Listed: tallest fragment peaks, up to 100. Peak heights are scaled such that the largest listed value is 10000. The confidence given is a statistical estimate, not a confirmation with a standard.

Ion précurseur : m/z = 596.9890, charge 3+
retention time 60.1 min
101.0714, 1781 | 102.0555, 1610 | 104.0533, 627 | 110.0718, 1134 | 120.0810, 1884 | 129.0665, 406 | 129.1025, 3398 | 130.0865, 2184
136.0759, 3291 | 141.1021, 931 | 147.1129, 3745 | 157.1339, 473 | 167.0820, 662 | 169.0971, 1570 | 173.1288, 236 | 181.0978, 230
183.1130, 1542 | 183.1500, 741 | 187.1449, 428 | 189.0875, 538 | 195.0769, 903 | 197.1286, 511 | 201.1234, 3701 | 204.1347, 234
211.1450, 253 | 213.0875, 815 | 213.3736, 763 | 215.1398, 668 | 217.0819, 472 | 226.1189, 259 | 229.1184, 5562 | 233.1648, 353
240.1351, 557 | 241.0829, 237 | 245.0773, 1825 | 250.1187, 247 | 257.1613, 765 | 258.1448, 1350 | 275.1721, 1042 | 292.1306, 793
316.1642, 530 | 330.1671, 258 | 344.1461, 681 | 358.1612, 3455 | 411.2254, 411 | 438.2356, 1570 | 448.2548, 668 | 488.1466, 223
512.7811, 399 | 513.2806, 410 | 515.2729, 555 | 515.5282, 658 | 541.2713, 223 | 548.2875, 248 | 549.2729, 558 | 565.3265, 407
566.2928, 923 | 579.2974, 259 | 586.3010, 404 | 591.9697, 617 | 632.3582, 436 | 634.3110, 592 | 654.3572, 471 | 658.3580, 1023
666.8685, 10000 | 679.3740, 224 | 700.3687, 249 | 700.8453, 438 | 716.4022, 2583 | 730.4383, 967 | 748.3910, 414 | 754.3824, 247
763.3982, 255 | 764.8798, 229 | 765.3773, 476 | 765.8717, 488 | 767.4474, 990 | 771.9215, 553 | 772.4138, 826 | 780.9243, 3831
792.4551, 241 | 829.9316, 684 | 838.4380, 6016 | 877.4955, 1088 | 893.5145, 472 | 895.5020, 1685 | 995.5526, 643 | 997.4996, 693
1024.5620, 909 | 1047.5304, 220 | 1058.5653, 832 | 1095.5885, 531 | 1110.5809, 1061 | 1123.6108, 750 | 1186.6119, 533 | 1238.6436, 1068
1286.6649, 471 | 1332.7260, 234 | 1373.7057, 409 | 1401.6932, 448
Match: IDEVPSRAELIQYQK
Estimated confidence: confident, 99%
Alternatives: none found
PTMs: none
Precursor error: +1.9 ppm
Share of listed intensity explained: 64%
Backbone bonds with an ion: 10 of 14
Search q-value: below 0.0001
Protein: Coiled-coil domain-containing protein 93 (Ccdc93, Q7TQK5)
Taxon: Mus musculus
Order not fixed by the main ion series: P5-E9
Labelled peaks: {"y_1": 147.1129, "y_2": 275.1721, "y_3": 438.2356, "y_4": 566.2928, "y_5": 679.3740, "y_6": 792.4551, "y_11": 1332.7260, "y_11^2": 666.8685, "y_12^2": 716.4022, "y_13^2": 780.9243, "y_14^2": 838.4380, "b_2": 229.1184, "b_3": 358.1612, "b_9": 997.4996, "b_10": 1110.5809, "y_1-H2O": 129.1025, "y_1-NH3": 130.0865, "y_2-H2O": 257.1613, "y_2-NH3": 258.1448, "y_4-H2O": 548.2875, "y_4-NH3": 549.2729, "y_11-NH3^2": 658.3580, "y_13-H2O^2": 771.9215, "y_13-NH3^2": 772.4138, "y_14-NH3^2": 829.9316, "a_2": 201.1234, "a_3": 330.1671, "int(VP)": 197.1286, "int(DE-CO)": 217.0819, "int(DE)": 245.0773, "int(QY)": 292.1306, "int(DEV)": 344.1461, "int(PSRAE)": 541.2713, "int(PSRAEL)": 654.3572, "Q immonium": 101.0714, "E immonium": 102.0555, "Y immonium": 136.0759}

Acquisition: Species of origin: Mus musculus. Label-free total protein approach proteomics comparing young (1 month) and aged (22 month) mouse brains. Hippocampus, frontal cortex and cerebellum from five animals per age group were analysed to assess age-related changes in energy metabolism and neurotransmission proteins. Recorded for this sample: strain: C57BL/10J; extract: SDS lysate, MED FASP LysC and trypsin digest. Protein cleavage by trypsin. Acquired on Q Exactive HF with HCD.